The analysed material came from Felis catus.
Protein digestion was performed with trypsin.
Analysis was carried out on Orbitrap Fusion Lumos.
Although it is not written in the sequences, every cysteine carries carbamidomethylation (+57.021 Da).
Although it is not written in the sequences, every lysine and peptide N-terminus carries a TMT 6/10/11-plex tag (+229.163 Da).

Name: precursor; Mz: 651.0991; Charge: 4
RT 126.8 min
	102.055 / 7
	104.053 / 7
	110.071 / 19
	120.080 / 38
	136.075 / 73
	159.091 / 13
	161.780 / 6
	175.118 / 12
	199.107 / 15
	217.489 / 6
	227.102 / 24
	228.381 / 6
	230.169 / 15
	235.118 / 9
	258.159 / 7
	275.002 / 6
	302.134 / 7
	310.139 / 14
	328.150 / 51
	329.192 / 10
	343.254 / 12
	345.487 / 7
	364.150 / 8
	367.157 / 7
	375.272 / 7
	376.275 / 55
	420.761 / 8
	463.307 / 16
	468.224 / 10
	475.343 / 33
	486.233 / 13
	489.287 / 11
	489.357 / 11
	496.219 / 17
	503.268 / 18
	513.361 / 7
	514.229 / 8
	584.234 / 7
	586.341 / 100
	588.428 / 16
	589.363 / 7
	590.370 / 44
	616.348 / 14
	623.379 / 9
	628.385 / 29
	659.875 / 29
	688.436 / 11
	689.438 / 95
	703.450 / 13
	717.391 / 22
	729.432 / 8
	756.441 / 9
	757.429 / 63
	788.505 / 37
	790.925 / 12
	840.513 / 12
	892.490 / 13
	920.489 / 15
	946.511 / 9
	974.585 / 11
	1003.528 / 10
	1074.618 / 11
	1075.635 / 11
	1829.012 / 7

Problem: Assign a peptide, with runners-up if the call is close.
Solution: LLGDEYTFDFPPHHDVIK
Est. probability: 0.99

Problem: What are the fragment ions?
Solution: imm E = 102.06 | imm H = 110.07 | imm F = 120.08 | imm Y = 136.08 | tag ion = 230.17 | int. PH = 235.12 | b1 = 343.25 | int. TFD = 364.15 | y1 = 376.28 | y5^2 = 420.76 | y6^2 = 489.29 | y2 = 489.36 | b3 = 513.36 | y8^2 = 586.34 | y3 = 588.43 | b4 = 628.39 | y9^2 = 659.88 | y4 = 703.45 | y10^2 = 717.39 | a5 = 729.43 | b5 = 757.43 | y11^2 = 790.93 | y5 = 840.51 | a6 = 892.49 | b6 = 920.49 | b7-H2O = 1003.53 | y7 = 1074.62

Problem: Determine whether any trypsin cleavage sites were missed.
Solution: It has none.

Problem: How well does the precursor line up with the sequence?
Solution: The expected m/z is 651.0993, making the error -0.3 ppm.

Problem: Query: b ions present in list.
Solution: b1, b3, b4, b5 and b6.